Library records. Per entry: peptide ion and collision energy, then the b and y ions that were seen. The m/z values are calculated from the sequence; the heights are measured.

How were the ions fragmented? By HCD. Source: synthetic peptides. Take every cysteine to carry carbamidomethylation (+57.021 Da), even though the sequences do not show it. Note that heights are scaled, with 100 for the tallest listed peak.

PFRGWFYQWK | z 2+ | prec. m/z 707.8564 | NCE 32
mass = 147.113 | h = 52.0 | ion = y1; mass = 333.192 | h = 58.7 | ion = y2; mass = 401.230 | h = 9.3 | ion = b3;
mass = 541.764 | h = 15.8 | ion = b8(2+); mass = 634.804 | h = 10.4 | ion = b9(2+); mass = 644.330 | h = 13.2 | ion = b5;
mass = 791.399 | h = 32.9 | ion = b6; mass = 954.462 | h = 43.4 | ion = b7; mass = 1082.521 | h = 100.0 | ion = b8;
mass = 1268.600 | h = 15.8 | ion = b9

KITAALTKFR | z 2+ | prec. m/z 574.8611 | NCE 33
mass = 175.119 | h = 9.0 | ion = y1; mass = 242.186 | h = 9.3 | ion = b2; mass = 322.187 | h = 3.2 | ion = y2;
mass = 332.711 | h = 0.7 | ion = y5(2+); mass = 343.234 | h = 3.6 | ion = b3; mass = 368.229 | h = 3.1 | ion = y6(2+);
mass = 403.748 | h = 3.1 | ion = y7(2+); mass = 414.271 | h = 2.5 | ion = b4; mass = 450.282 | h = 4.2 | ion = y3;
mass = 454.272 | h = 15.2 | ion = y8(2+); mass = 485.308 | h = 2.3 | ion = b5; mass = 510.814 | h = 5.6 | ion = y9(2+);
mass = 551.330 | h = 11.9 | ion = y4; mass = 598.392 | h = 1.8 | ion = b6; mass = 664.414 | h = 15.5 | ion = y5;
mass = 699.440 | h = 0.5 | ion = b7; mass = 735.451 | h = 22.7 | ion = y6; mass = 806.488 | h = 24.4 | ion = y7;
mass = 827.535 | h = 0.5 | ion = b8; mass = 907.536 | h = 100.0 | ion = y8; mass = 1020.620 | h = 25.7 | ion = y9

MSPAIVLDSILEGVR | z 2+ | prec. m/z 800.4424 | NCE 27
mass = 175.119 | h = 55.1 | ion = y1; mass = 331.209 | h = 31.8 | ion = y3; mass = 460.251 | h = 24.9 | ion = y4;
mass = 573.336 | h = 30.1 | ion = y5; mass = 686.420 | h = 11.9 | ion = y6; mass = 773.452 | h = 42.3 | ion = y7;
mass = 888.479 | h = 60.8 | ion = y8; mass = 1001.563 | h = 100.0 | ion = y9; mass = 1100.631 | h = 92.2 | ion = y10;
mass = 1213.715 | h = 23.6 | ion = y11; mass = 1284.752 | h = 17.2 | ion = y12; mass = 1381.805 | h = 16.0 | ion = y13

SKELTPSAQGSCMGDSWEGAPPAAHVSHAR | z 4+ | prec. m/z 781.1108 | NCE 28
mass = 173.092 | h = 1.6 | ion = b3(2+); mass = 175.119 | h = 5.6 | ion = y1; mass = 216.134 | h = 3.7 | ion = b2;
mass = 246.156 | h = 2.1 | ion = y2; mass = 345.177 | h = 2.5 | ion = b3; mass = 424.728 | h = 1.6 | ion = y8(2+);
mass = 458.261 | h = 4.1 | ion = b4; mass = 470.247 | h = 6.7 | ion = y4; mass = 473.254 | h = 9.7 | ion = y9(2+);
mass = 500.259 | h = 3.6 | ion = b10(2+); mass = 521.781 | h = 100.0 | ion = y10(2+); mass = 557.299 | h = 6.5 | ion = y11(2+);
mass = 559.309 | h = 13.7 | ion = b5; mass = 569.315 | h = 4.9 | ion = y5; mass = 585.810 | h = 21.0 | ion = y12(2+);
mass = 623.790 | h = 1.9 | ion = b12(2+); mass = 650.331 | h = 15.7 | ion = y13(2+); mass = 706.374 | h = 8.5 | ion = y6;
mass = 727.318 | h = 1.9 | ion = y21(3+); mass = 743.371 | h = 11.6 | ion = y14(2+); mass = 743.393 | h = 11.6 | ion = b7;
mass = 777.411 | h = 6.6 | ion = y7; mass = 786.887 | h = 6.0 | ion = y15(2+); mass = 814.430 | h = 3.5 | ion = b8;
mass = 844.400 | h = 4.7 | ion = y16(2+); mass = 848.449 | h = 3.3 | ion = y8; mass = 855.045 | h = 3.2 | ion = y25(3+);
mass = 872.911 | h = 11.2 | ion = y17(2+); mass = 938.431 | h = 5.3 | ion = y18(2+); mass = 945.501 | h = 15.6 | ion = y9;
mass = 969.436 | h = 1.8 | ion = y28(3+); mass = 1042.554 | h = 32.8 | ion = y10; mass = 1090.474 | h = 5.6 | ion = y21(2+);
mass = 1113.591 | h = 2.5 | ion = y11; mass = 1170.613 | h = 6.6 | ion = y12; mass = 1246.573 | h = 2.4 | ion = b12;
mass = 1299.655 | h = 2.7 | ion = y13

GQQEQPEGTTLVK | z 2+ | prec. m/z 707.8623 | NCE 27
mass = 147.113 | h = 7.5 | ion = y1; mass = 186.087 | h = 14.1 | ion = b2; mass = 314.146 | h = 16.7 | ion = b3;
mass = 443.188 | h = 14.5 | ion = b4; mass = 571.247 | h = 11.3 | ion = b5; mass = 615.322 | h = 9.5 | ion = y11(2+);
mass = 618.382 | h = 10.4 | ion = y6; mass = 844.477 | h = 100.0 | ion = y8; mass = 972.536 | h = 16.8 | ion = y9;
mass = 1101.579 | h = 19.1 | ion = y10; mass = 1229.637 | h = 12.9 | ion = y11

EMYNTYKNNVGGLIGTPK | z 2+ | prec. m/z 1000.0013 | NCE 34
mass = 147.113 | h = 13.9 | ion = y1; mass = 244.166 | h = 100.0 | ion = y2; mass = 261.090 | h = 21.4 | ion = b2;
mass = 345.213 | h = 8.4 | ion = y3; mass = 402.235 | h = 17.2 | ion = y4; mass = 424.154 | h = 7.7 | ion = b3;
mass = 515.319 | h = 8.8 | ion = y5; mass = 538.197 | h = 4.8 | ion = b4; mass = 742.446 | h = 20.5 | ion = y8;
mass = 788.428 | h = 5.5 | ion = y15(2+); mass = 841.514 | h = 11.5 | ion = y9; mass = 955.557 | h = 12.3 | ion = y10;
mass = 1069.600 | h = 23.0 | ion = y11; mass = 1158.488 | h = 5.2 | ion = b9; mass = 1197.695 | h = 16.1 | ion = y12;
mass = 1360.758 | h = 7.8 | ion = y13; mass = 1738.912 | h = 5.7 | ion = y16

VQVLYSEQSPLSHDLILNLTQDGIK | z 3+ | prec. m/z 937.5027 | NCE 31
mass = 147.113 | h = 9.0 | ion = y1; mass = 228.134 | h = 100.0 | ion = b2; mass = 317.218 | h = 20.3 | ion = y3;
mass = 327.203 | h = 53.3 | ion = b3; mass = 432.245 | h = 4.2 | ion = y4; mass = 440.287 | h = 9.2 | ion = b4;
mass = 560.304 | h = 7.8 | ion = y5; mass = 661.352 | h = 10.6 | ion = y6; mass = 740.412 | h = 2.4 | ion = y13(2+);
mass = 774.436 | h = 4.5 | ion = y7; mass = 888.479 | h = 15.3 | ion = y8; mass = 888.996 | h = 12.3 | ion = y16(2+);
mass = 932.512 | h = 7.9 | ion = y17(2+); mass = 996.542 | h = 5.2 | ion = y18(2+); mass = 1001.563 | h = 11.6 | ion = y9;
mass = 1061.063 | h = 2.5 | ion = y19(2+); mass = 1104.579 | h = 19.0 | ion = y20(2+); mass = 1114.647 | h = 5.1 | ion = y10;
mass = 1186.111 | h = 26.0 | ion = y21(2+); mass = 1227.731 | h = 4.4 | ion = y11; mass = 1242.653 | h = 17.2 | ion = y22(2+);
mass = 1292.187 | h = 18.4 | ion = y23(2+); mass = 1342.758 | h = 4.6 | ion = y12; mass = 1479.817 | h = 3.6 | ion = y13;
mass = 1566.849 | h = 2.9 | ion = y14; mass = 1776.985 | h = 3.5 | ion = y16

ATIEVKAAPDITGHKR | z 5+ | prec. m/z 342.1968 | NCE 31
mass = 173.092 | h = 20.9 | ion = b2; mass = 175.119 | h = 64.1 | ion = y1; mass = 200.119 | h = 0.5 | ion = y5(3+);
mass = 220.640 | h = 48.4 | ion = y3(2+); mass = 237.814 | h = 0.6 | ion = y6(3+); mass = 249.151 | h = 42.7 | ion = y4(2+);
mass = 299.675 | h = 100.0 | ion = y5(2+); mass = 303.214 | h = 42.5 | ion = y2; mass = 308.507 | h = 5.9 | ion = y8(3+);
mass = 321.695 | h = 1.9 | ion = b6(2+); mass = 356.217 | h = 20.1 | ion = y6(2+); mass = 357.213 | h = 10.3 | ion = b7(2+);
mass = 392.732 | h = 2.5 | ion = b8(2+); mass = 398.563 | h = 1.2 | ion = y11(3+); mass = 413.730 | h = 12.9 | ion = y7(2+);
mass = 415.219 | h = 8.0 | ion = b4; mass = 440.273 | h = 19.6 | ion = y3; mass = 462.257 | h = 18.6 | ion = y8(2+);
mass = 497.294 | h = 54.2 | ion = y4; mass = 497.775 | h = 3.1 | ion = y9(2+); mass = 514.287 | h = 5.0 | ion = b5;
mass = 533.294 | h = 2.0 | ion = y10(2+); mass = 555.314 | h = 0.7 | ion = b11(2+); mass = 597.341 | h = 3.2 | ion = y11(2+);
mass = 598.342 | h = 50.7 | ion = y5; mass = 634.348 | h = 0.8 | ion = b13(2+); mass = 642.382 | h = 2.5 | ion = b6;
mass = 713.419 | h = 12.8 | ion = b7; mass = 784.456 | h = 2.0 | ion = b8; mass = 826.453 | h = 3.9 | ion = y7;
mass = 923.506 | h = 3.4 | ion = y8; mass = 994.543 | h = 0.8 | ion = y9; mass = 1065.580 | h = 0.7 | ion = y10

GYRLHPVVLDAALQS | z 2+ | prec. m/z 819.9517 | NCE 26
mass = 106.050 | h = 0.7 | ion = y1; mass = 234.108 | h = 16.8 | ion = y2; mass = 347.193 | h = 7.4 | ion = y3;
mass = 377.193 | h = 2.0 | ion = b3; mass = 412.232 | h = 3.3 | ion = b7(2+); mass = 418.230 | h = 1.4 | ion = y4;
mass = 461.767 | h = 8.5 | ion = b8(2+); mass = 489.267 | h = 2.3 | ion = y5; mass = 490.277 | h = 2.5 | ion = b4;
mass = 518.309 | h = 5.8 | ion = b9(2+); mass = 575.822 | h = 28.2 | ion = b10(2+); mass = 604.294 | h = 1.6 | ion = y6;
mass = 611.341 | h = 62.7 | ion = b11(2+); mass = 627.336 | h = 30.4 | ion = b5; mass = 646.859 | h = 100.0 | ion = b12(2+);
mass = 703.401 | h = 31.3 | ion = b13(2+); mass = 717.378 | h = 3.3 | ion = y7; mass = 724.389 | h = 0.9 | ion = b6;
mass = 767.430 | h = 42.6 | ion = b14(2+); mass = 791.441 | h = 3.4 | ion = y14(2+); mass = 816.446 | h = 1.3 | ion = y8;
mass = 823.457 | h = 8.6 | ion = b7; mass = 922.526 | h = 11.6 | ion = b8; mass = 1012.567 | h = 5.1 | ion = y10;
mass = 1035.610 | h = 8.3 | ion = b9; mass = 1149.626 | h = 1.0 | ion = y11; mass = 1150.637 | h = 10.2 | ion = b10;
mass = 1221.674 | h = 5.4 | ion = b11; mass = 1292.711 | h = 14.4 | ion = b12; mass = 1405.795 | h = 15.6 | ion = b13

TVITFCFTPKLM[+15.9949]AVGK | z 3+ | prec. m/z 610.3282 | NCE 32
mass = 147.113 | h = 10.6 | ion = y1; mass = 152.105 | h = 1.0 | ion = y3(2+); mass = 201.123 | h = 87.2 | ion = b2;
mass = 204.134 | h = 36.3 | ion = y2; mass = 303.203 | h = 9.0 | ion = y3; mass = 314.207 | h = 5.2 | ion = b3;
mass = 374.240 | h = 7.7 | ion = y4; mass = 415.255 | h = 1.2 | ion = b4; mass = 430.257 | h = 5.4 | ion = y8(2+);
mass = 480.781 | h = 5.1 | ion = y9(2+); mass = 521.275 | h = 5.6 | ion = y5; mass = 554.315 | h = 8.4 | ion = y10(2+);
mass = 634.331 | h = 45.6 | ion = y11(2+); mass = 707.865 | h = 68.0 | ion = y12(2+); mass = 758.389 | h = 84.7 | ion = y13(2+);
mass = 814.931 | h = 100.0 | ion = y14(2+); mass = 859.507 | h = 54.1 | ion = y8; mass = 960.555 | h = 26.0 | ion = y9;
mass = 1107.623 | h = 22.1 | ion = y10; mass = 1267.654 | h = 12.8 | ion = y11; mass = 1414.722 | h = 9.1 | ion = y12